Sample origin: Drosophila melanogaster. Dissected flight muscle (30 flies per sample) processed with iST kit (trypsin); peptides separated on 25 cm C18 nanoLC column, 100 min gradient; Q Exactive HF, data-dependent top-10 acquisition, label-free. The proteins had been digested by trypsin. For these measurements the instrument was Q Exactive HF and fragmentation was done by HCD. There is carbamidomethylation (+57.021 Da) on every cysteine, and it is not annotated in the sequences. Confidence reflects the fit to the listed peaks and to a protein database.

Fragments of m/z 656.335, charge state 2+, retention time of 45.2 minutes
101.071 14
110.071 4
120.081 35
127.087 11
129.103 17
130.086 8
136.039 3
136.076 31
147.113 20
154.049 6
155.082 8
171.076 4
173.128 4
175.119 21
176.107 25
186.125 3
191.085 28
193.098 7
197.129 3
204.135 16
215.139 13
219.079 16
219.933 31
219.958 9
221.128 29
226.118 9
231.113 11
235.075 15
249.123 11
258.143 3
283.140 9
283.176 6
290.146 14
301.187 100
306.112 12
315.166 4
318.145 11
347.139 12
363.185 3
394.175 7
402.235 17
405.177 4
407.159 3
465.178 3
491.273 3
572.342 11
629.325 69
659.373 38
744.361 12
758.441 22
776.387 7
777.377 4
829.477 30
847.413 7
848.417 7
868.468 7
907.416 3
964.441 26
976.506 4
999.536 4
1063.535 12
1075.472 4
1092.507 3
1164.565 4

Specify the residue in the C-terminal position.
Lysine, symbol K.

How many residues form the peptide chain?
Its length is 13 residues.

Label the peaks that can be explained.
y1 147.11, y2 204.14, y3 301.19, y4 402.24, y6 572.34, y7 659.37, y8 758.44, y9 829.48, y10 976.51, y11 1063.54, b2 249.12, y1-H2O 129.10, y1-NH3 130.09, y2-H2O 186.13, y3-H2O 283.18, b2-H2O 231.11, b3-H2O 318.15, b4-H2O 465.18, a2 221.13, int PG-CO 127.09, int PG 155.08, int M[+15.9949]A-CO 191.09, int LT-H2O 197.13, int LT 215.14, int M[+15.9949]A 219.08, int SM[+15.9949] 235.08, int AVS 258.14, int SM[+15.9949]A 306.11, int AVSG 315.17, int SM[+15.9949]AV 405.18, int TSM[+15.9949]A 407.16, Imm-F 120.08

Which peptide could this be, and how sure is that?
FTSM[+15.9949]AVSGLTPGK
Certainty: 0.99